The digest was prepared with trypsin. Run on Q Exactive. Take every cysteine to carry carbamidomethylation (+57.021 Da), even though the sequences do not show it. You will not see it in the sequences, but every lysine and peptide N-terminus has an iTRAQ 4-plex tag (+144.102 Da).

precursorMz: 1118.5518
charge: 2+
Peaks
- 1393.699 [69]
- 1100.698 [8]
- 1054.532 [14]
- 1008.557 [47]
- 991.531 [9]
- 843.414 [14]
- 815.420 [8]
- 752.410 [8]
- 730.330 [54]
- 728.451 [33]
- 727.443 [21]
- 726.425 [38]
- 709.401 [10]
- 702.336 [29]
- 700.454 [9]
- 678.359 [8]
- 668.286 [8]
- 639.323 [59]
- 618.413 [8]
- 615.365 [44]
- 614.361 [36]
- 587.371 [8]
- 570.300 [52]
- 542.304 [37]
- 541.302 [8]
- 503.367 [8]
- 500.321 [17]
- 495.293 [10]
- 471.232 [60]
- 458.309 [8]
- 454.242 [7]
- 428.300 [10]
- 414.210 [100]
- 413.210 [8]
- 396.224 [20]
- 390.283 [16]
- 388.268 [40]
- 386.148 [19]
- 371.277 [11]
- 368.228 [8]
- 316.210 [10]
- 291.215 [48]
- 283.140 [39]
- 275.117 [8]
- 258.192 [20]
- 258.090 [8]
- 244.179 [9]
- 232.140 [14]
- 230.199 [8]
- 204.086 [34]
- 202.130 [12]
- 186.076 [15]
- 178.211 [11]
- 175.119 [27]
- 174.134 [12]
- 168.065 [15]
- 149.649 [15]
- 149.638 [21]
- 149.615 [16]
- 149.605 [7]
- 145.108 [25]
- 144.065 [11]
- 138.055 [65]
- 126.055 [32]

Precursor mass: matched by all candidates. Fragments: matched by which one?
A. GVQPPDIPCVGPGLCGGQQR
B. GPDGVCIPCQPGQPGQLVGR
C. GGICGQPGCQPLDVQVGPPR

Option B: GPDGVCIPCQPGQPGQLVGR. Matches (b and y ions) = 2 for A, 11 for B and 2 for C.

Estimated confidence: 99%
Assignments:
b3	414.210
y13	1393.699
b4	471.232
b6	730.330
b5	570.300
y10	1008.557
int QPG	283.140
y7	726.425
a5	542.304
a6	702.336
y1	175.119
tag ion	145.108
int PGQL	396.224
int PCQ	386.148
y2	232.140
b7	843.414
a1	174.134
b1	202.130
int PGQLV	495.293
y7-NH3	709.401
y10-NH3	991.531
a7	815.420
int PCQPGQ	668.286